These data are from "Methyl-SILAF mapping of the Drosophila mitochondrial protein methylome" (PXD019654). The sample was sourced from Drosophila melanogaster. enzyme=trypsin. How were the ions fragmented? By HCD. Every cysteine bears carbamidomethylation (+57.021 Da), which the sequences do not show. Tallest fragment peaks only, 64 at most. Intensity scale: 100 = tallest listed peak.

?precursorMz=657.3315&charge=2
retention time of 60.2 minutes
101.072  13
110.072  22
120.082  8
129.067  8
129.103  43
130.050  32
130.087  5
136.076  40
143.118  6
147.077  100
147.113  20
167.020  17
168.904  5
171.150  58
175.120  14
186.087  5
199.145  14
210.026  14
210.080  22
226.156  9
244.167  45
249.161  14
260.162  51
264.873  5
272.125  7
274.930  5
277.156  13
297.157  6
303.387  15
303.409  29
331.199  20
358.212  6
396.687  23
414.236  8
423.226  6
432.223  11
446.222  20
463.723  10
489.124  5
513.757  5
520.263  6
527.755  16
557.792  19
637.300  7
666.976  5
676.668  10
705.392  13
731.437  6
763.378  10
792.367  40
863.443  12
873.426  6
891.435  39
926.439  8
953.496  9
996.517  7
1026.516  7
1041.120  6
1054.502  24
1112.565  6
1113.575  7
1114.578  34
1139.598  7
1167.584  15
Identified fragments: 147.08 (y1 +Q); 260.16 (y2 +L); 423.23 (y3 +Y); 129.07 (b2 +GA); 186.09 (b3 +G); 792.37 (b8); 396.69 (b8++); 891.44 (b9 +V); 446.22 (b9++); 1054.50 (b10 +Y); 527.76 (b10++); 1167.58 (b11 +L); 130.05 (y1-NH3); 637.30 (b7-H2O); 873.43 (b9-H2O); 101.07 (a2); 863.44 (a9); 249.16 (int(YL-CO)); 277.16 (int(YL)); 110.07 (immonium H); 136.08 (immonium Y)
Match: GAGPEKDHVYLQ - secure
PTMs: none
Molecular formula: C58H88N16O19
Theoretical neutral mass: 1312.6412 Da
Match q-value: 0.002
Protein match: Succinate dehydrogenase [ubiquinone] flavoprotein subunit, mitochondrial (SdhA, Q94523)
Protein's organism: Drosophila melanogaster
Precursor neutral mass: 1312.648 Da
Termini: one end was not made by the enzyme